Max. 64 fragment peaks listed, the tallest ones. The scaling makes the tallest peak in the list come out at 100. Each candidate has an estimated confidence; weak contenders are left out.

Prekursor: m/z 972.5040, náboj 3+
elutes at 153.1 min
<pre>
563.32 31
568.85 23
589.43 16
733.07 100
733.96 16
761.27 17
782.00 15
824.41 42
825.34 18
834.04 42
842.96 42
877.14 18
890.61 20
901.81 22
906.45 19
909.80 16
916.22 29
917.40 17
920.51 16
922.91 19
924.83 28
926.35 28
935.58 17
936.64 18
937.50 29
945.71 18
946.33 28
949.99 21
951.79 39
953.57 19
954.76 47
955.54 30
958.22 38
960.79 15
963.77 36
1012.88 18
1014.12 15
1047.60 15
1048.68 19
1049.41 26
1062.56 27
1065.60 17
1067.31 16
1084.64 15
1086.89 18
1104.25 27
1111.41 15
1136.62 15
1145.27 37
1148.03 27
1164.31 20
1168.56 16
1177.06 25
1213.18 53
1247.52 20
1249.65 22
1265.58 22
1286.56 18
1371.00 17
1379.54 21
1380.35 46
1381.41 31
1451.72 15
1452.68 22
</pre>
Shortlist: {"(+229.16)-DFAFNIQAISDSLSELC(+57.02)ENK(+229.16)R": 0.99}
PTMs: a TMT 6/10/11-plex tag on the N-terminus, carbamidomethylation on C17 and a TMT 6/10/11-plex tag on K20 | Precursor error: +0.0 ppm | Backbone bonds with an ion: 11 of 20 | Source protein: Probable ATP-dependent RNA helicase DDX60-like (DDX60L, Q5H9U9) | Protein positions: 1655-1675 | Taxon: Homo sapiens | Precursor neutral mass: 2914.490 Da | Order taken from the database: F2-A3, F4-N5, S10-D11, S12-S14, C17-R21
Peak assignments: b3+ = 563.32; y7++ = 589.43; y10++ = 733.07; b5+ = 824.41; b5+ iso1 = 825.34; y12++ = 834.04; y13++ = 890.61; b6-NH3+ = 920.51; y5+ = 935.58; b6+ = 937.50; b7-H2O+ = 1047.60; y6+ = 1048.68; b7+ = 1065.60; b8+ = 1136.62; y18++ = 1177.06; b9+ = 1249.65; y20++ = 1286.56; b11+ = 1451.72

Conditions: Derived from Homo sapiens. Enzymatic digestion was performed using trypsin. Fragmentation: CID; instrument: Orbitrap Fusion Lumos. Low-resolution MS/MS; allow 0.5 m/z on fragment masses.